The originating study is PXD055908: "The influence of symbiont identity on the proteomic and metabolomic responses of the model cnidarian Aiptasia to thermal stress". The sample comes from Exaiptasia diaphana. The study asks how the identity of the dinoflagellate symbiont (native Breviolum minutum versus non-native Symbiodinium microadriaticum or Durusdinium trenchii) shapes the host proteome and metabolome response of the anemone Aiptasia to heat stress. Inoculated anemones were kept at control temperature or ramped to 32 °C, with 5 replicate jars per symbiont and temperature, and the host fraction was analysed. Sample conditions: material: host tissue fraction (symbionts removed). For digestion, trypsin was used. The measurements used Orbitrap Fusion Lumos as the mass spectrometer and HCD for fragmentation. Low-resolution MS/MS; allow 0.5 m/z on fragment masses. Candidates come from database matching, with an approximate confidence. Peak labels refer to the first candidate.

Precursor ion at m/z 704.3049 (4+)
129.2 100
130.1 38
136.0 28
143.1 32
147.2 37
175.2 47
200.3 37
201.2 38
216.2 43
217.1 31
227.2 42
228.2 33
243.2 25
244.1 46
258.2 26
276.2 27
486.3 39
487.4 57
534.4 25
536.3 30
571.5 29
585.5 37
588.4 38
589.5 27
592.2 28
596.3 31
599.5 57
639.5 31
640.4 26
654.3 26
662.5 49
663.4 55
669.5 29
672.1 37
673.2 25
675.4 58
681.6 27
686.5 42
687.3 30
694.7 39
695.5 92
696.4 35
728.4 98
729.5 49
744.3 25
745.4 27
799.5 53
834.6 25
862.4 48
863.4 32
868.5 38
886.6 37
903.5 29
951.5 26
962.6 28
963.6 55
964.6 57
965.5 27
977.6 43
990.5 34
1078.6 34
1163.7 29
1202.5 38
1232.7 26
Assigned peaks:
a1 129.2
immonium Y 136.0
y1 147.2
b3++ 200.3
b4 486.3
a5 571.5
y5 585.5
b5 599.5
b6 728.4
b6 M+1 729.5
b7 799.5
y15++ 834.6
y8 862.4
y8 M+1 863.4
b8-H2O 868.5
b8 886.6
y9 977.6
y10 1078.6
Ranked matches:
#1 RLESIEASM(ox)NETDDETDGGYSDHVK | very strong, 99%
Molecular formula: C113H176N32O50S
Monoisotopic mass: 2813.1934 Da
Precursor mass error: -1.0 ppm
Bonds covered: 12 of 24
From protein: Uncharacterized protein (A0A913XQA7)
Organism: Exaiptasia diaphana